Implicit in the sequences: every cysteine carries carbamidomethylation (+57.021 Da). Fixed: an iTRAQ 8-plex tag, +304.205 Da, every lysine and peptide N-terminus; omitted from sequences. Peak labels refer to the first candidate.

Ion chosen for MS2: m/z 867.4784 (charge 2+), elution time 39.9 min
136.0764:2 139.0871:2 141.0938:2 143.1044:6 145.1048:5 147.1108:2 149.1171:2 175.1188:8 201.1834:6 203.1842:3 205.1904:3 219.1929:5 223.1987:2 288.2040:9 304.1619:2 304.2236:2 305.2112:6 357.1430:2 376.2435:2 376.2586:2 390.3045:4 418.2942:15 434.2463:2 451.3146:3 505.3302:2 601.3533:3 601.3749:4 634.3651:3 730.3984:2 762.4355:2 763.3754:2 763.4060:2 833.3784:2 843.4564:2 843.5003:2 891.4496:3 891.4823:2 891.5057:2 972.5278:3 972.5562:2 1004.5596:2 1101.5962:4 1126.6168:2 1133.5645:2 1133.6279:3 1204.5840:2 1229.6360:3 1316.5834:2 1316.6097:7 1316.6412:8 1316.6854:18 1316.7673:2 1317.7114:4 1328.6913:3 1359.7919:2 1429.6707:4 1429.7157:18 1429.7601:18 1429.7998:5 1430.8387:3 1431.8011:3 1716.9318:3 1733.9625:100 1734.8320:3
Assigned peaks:
- y1 +R, 175.1188
- y2 +L, 288.2040
- y5 +ALE, 601.3749
- y6 +E, 730.3984
- y7 +L, 843.5003
- y8 +E, 972.5278
- y10 +EQ, 1229.6360
- y11 +S, 1316.6854
- b1 +L, 418.2942
- b2 +S, 505.3302
- b3 +E, 634.3651
- b4 +Q, 762.4355
- b5 +E, 891.4823
- b6 +L, 1004.5596
- b9 +EAL, 1317.7114
- b10-NH3, 1429.7157
- a1, 390.3045
- parent, 1733.9625
- whole tag, 305.2112
Best candidate: LSEQELEALELR - high
Elemental formula: C68[13C]7H128N19[15N]O26
Theoretical neutral mass: 1732.9514 Da
Mass error: -5.3 ppm
Bonds covered: 10 of 11
Species: Felis catus
Precursor neutral mass: 1732.942 Da
Order not fixed by the main ion series: A8-L9

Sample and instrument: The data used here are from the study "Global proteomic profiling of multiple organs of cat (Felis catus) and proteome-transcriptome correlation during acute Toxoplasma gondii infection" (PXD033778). The biological material was derived from Felis catus. Recorded for this sample: time: 7 days post-infection. Proteins were proteolysed with trypsin. Instrument used: TripleTOF 5600.